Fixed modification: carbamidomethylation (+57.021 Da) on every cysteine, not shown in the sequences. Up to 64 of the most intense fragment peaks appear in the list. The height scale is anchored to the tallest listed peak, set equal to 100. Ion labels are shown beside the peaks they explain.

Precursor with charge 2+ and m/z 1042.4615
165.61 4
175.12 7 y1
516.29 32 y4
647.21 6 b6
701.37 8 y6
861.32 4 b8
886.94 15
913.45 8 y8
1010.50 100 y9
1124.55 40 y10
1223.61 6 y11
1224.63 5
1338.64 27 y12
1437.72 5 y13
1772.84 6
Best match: GTEDEDVDVNPPDANPPFR
Confidence in the match: confident
Calculated monoisotopic mass: 2082.9130 Da
Precursor mass error: -2.2 ppm
Intensity explained: 89%
Cleavages seen: 9 of 18
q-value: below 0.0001
From protein: Serine/threonine protein kinase (MXAN_0871, Q1DDZ1)
Residues: 330-348
Protein's organism: Myxococcus xanthus
Observed mass: 2082.908 Da

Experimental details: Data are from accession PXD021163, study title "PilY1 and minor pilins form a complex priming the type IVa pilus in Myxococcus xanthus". Organism of origin: Myxococcus xanthus DK 1622. Experimental condition: strain: DK1622 derivative. Peptides were generated by digestion with trypsin. MS instrument: Q Exactive.